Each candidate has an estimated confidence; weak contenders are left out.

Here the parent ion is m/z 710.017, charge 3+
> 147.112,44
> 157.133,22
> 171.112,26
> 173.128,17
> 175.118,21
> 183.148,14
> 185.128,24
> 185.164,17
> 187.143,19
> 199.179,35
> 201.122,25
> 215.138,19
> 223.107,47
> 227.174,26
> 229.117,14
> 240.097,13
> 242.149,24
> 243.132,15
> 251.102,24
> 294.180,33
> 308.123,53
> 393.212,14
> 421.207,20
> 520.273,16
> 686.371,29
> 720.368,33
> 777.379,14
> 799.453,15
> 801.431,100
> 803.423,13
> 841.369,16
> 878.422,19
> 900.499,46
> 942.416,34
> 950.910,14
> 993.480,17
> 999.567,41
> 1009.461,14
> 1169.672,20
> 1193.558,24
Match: LKLESDLQQMTGM[Oxidation]VEDFK
Assignment confidence: 0.90
Modifications: oxidation on M13
Explained intensity: 21%
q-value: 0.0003
Organism: Sparus aurata
Matched peaks:
147.112: y1
294.180: y2
841.369: y7
942.416: y8
686.371: b6
799.453: b7
777.379: y7-CH4SO
878.422: y8-CH4SO
1009.461: y9-CH4SO

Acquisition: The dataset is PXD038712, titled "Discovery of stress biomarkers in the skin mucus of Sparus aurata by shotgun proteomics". The biological material was derived from Sparus aurata. Conditions of this sample: material: skin mucus; treatment: hypoxia. Cleavage enzyme: trypsin. Mass spectrometer: Q Exactive.